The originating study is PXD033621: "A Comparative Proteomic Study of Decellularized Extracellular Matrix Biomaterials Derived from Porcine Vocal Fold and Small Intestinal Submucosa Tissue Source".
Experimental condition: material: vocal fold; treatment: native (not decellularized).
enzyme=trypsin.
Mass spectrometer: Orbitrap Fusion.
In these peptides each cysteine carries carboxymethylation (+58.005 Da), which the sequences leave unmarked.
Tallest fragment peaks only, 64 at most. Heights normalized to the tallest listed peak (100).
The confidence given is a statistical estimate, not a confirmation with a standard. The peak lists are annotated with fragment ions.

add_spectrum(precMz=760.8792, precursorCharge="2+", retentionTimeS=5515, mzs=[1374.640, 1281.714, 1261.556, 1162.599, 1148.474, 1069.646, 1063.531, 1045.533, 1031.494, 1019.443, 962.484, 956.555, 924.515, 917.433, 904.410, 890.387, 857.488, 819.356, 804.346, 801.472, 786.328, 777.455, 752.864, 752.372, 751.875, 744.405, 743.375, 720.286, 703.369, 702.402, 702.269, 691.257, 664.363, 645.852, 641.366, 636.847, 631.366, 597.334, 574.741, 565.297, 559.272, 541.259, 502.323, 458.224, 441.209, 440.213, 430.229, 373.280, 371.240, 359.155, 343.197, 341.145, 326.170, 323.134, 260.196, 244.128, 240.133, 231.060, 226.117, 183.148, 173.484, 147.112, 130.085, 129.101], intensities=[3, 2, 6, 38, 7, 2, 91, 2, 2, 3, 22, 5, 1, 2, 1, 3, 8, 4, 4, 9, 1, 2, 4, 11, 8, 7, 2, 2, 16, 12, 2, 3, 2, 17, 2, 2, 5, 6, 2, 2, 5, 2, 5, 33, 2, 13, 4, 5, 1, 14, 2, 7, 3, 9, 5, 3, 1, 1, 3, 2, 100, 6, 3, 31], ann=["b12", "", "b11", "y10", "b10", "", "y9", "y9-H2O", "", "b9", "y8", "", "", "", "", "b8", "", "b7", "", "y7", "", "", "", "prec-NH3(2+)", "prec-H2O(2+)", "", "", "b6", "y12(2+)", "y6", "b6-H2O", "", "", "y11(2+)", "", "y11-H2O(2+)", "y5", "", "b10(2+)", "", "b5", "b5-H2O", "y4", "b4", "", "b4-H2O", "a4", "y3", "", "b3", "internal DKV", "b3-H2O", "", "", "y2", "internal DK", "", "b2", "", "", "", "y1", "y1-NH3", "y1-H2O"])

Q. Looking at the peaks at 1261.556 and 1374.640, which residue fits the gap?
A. Gap 113.084: leucine or isoleucine (L/I), residue mass 113.084.

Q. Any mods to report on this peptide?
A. No, nothing to report.

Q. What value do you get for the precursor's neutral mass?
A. From (m/z − 1.00728) × 2 we get 1519.744 Da.

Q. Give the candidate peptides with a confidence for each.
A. DDKVTCVAEELLK, 0.99

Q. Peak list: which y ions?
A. y1, y2, y3, y4, y5, y6, y7, y8, y9, y10, y11 and y12.

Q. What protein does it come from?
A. Serotransferrin (TF, P09571), residues 600 to 612 (other genes whose proteins hold it: 30).